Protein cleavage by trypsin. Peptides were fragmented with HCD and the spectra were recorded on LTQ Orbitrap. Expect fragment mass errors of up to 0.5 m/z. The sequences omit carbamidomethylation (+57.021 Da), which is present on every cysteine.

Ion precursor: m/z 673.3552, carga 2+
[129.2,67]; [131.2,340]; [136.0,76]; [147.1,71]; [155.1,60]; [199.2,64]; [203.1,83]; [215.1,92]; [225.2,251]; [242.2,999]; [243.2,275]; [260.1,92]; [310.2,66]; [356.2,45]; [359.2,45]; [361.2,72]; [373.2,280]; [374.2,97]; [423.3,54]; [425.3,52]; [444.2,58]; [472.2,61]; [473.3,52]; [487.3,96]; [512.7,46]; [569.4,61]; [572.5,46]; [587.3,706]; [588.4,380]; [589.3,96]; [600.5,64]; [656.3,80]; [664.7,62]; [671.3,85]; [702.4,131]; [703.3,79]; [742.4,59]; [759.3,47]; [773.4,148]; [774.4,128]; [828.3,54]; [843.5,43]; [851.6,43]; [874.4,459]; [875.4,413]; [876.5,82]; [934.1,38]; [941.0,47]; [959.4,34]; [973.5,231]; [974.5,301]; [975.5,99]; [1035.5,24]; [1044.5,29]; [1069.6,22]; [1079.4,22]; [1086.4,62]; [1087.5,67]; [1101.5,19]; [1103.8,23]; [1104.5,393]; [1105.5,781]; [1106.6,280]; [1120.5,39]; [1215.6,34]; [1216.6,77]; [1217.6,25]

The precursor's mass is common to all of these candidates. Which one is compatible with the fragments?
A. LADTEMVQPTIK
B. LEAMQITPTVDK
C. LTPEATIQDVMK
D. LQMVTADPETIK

Candidate D.

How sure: secure, 99%
What each peak is: b2 242.2; y5 587.3; y8 874.4; y10 1104.5; b3 373.2; b2-NH3 225.2; y9 973.5; y7 773.4; y6 702.4; b3 isotope 374.2; y9++ 487.3; y2 260.1; y6 isotope 703.3; y3 361.2; y1 147.1; y1-H2O 129.2; y10-NH3 1087.5; y5-H2O 569.4; b7-NH3 742.4; a4 444.2; b7 759.3; b3-NH3 356.2; y11-NH3 1215.6; b10-NH3 1069.6